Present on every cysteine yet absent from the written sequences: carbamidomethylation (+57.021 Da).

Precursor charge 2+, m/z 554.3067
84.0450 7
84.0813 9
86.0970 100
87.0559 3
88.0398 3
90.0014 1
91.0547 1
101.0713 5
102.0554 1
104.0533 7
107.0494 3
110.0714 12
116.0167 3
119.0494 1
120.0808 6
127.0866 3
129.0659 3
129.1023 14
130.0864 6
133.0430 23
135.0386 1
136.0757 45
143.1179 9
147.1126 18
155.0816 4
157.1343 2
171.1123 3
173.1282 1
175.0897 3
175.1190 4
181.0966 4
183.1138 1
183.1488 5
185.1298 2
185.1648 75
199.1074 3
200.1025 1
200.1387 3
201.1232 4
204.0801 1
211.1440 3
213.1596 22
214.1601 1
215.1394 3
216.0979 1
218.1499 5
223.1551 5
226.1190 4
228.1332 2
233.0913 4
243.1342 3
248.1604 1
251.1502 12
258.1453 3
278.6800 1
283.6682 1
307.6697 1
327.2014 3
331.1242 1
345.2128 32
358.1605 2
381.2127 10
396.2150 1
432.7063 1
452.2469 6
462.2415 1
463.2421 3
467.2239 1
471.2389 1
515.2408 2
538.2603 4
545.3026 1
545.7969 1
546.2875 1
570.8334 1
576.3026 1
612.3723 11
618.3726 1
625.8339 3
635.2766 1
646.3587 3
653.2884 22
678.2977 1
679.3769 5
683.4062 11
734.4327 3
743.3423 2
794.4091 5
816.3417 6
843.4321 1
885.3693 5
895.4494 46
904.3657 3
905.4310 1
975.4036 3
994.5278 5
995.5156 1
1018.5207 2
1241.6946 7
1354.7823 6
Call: IVTDNLAYAK, almost certain
Elemental formula: C50H82N12O16
Calculated monoisotopic mass: 1106.5972 Da
Precursor mass error: +1.5 ppm
Backbone bonds with an ion: 8 of 9
From protein: Nucleolar protein 58 (NEMVEDRAFT_v1g238448, A7RI45)
Position in protein: 198-207
Organism: Nematostella vectensis
Order taken from the database: N5-L6
Interpreted peaks: 84.0813 [imm(K-NH3)]; 86.0970 [imm(L/I)]; 87.0559 [imm(N)]; 88.0398 [imm(D)]; 129.1023 [y1-H2O]; 130.0864 [y1-NH3]; 136.0757 [imm(Y)]; 147.1126 [y1]; 157.1343 [internal-LA-CO]; 185.1298 [internal-LA]; 185.1648 [a2]; 200.1387 [y2-H2O]; 201.1232 [y2-NH3]; 213.1596 [b2]; 218.1499 [y2]; 228.1332 [internal-NL]; 331.1242 [internal-TDN]; 381.2127 [y3]; 452.2469 [y4]; 545.3026 [prec-H2O^2]; 545.7969 [prec-NH3^2]; 679.3769 [y6]; 794.4091 [y7]; 895.4494 [y8]; 994.5278 [y9]

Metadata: This one is from Nematostella vectensis. Digest: trypsin. Recorded on Q Exactive. Where isotope peaks gave a fragment's charge, it was converted to its singly charged m/z.